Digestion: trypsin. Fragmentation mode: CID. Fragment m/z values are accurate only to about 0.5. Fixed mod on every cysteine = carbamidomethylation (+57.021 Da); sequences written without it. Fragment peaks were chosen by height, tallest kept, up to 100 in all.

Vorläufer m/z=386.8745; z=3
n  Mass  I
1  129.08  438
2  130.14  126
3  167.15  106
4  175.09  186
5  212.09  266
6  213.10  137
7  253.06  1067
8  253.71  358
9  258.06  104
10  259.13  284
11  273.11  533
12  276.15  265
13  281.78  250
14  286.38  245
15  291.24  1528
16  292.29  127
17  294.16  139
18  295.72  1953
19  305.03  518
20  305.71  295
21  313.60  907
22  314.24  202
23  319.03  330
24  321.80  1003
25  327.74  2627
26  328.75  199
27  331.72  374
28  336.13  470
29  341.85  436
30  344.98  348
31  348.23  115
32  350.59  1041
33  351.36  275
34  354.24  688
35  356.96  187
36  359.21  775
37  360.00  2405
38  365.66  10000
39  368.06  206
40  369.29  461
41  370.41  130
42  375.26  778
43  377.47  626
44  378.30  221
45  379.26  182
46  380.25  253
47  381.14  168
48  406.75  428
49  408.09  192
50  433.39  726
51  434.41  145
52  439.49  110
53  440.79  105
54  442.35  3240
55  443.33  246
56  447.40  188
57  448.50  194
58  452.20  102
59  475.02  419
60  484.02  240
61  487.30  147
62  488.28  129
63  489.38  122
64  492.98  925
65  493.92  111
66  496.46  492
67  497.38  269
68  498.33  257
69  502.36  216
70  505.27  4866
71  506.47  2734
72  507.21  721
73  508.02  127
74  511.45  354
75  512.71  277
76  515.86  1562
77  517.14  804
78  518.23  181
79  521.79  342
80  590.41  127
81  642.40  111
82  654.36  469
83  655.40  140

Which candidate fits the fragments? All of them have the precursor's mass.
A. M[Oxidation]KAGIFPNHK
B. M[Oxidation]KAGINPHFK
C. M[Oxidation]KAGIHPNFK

M[Oxidation]KAGIHPNFK, listed as C. b and y ions that find a matching peak: 10 for A, 11 for B and 16 for C.

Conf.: high, 99%
Fragment ions: 505.27 y4, 442.35 y8^2, 327.74 b6^2, 321.80 y5^2, 517.14 b5, 654.36 b6, 406.75 y7^2, 518.23 b5 iso1, 655.40 b6 iso1